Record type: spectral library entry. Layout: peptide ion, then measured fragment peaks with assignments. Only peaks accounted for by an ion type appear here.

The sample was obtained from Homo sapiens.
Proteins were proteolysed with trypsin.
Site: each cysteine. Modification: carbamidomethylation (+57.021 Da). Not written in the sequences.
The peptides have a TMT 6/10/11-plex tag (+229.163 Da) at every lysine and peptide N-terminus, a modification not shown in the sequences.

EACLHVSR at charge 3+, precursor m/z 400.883
102.055 4 imm E
110.072 100 imm H
112.087 7 imm R-NH3
133.043 15 imm C(cam)
158.092 9 y1-NH3
175.119 36 y1
187.108 2 int VS
209.140 15 int HV-CO
223.155 2 int LH-CO
230.170 26 tag ion
237.135 14 int HV
244.140 1 y2-H2O
245.124 10 y2-NH3
249.642 8 y4++
251.150 6 int LH
262.151 19 y2
331.217 7 a1
343.210 5 y3-H2O
359.212 26 b1
361.219 40 y3
430.249 33 b2
480.266 1 y4-H2O
481.253 5 y4-NH3
498.278 28 y4
562.285 25 a3
590.280 49 b3
611.362 7 y5
675.368 9 a4
703.364 11 b4
771.398 3 y6
842.429 3 y7
Estimated confidence: very strong

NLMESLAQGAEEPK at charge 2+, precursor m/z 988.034
230.170 58 tag ion
344.213 42 b1
376.277 11 y1
457.299 28 b2
473.329 100 y2
584.361 9 y3-H2O
588.339 25 b3
717.381 9 b4
786.398 8 b5-H2O
804.414 25 b5
859.468 8 y6
917.497 8 b6
1058.566 11 y8
Estimated confidence: very strong